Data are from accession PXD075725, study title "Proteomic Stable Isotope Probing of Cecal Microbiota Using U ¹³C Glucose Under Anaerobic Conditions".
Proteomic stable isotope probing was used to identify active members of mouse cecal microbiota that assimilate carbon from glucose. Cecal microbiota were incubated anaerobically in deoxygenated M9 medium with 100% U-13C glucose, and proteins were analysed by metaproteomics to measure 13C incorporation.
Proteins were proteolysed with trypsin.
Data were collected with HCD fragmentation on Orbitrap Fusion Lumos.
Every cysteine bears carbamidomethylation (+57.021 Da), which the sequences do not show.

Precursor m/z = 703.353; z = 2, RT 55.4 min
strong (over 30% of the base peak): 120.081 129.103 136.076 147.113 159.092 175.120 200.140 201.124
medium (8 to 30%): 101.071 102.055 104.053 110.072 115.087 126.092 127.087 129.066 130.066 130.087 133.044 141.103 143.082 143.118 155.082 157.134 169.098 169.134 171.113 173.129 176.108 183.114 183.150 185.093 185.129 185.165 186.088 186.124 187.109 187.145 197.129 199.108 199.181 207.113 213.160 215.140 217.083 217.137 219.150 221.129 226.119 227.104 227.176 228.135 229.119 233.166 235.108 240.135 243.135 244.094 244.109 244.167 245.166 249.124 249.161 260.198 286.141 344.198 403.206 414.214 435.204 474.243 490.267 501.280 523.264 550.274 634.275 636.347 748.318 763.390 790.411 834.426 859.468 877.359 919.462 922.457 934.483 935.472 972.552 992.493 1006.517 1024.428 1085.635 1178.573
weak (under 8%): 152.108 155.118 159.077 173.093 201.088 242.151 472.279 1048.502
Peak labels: y1 +R = 175.120 | y4 +GNG = 403.206 | y5 +F = 550.274 | y7 +NV = 763.390 | y8 +A = 834.426 | y9 +T = 935.472 | y10 +G = 992.493 | y11 +W = 1178.573 | b2 +NL = 228.135 | b3 +W = 414.214 | a2 = 200.140 | imm. F = 120.081 | imm. W = 159.092
Shortlist:
- NLWGTANVFGNGR | very high
Mods: none | Chemical formula: C62H92N20O18 | Monoisotopic mass: 1404.6898 Da | Backbone bonds with an ion: 8 of 12 | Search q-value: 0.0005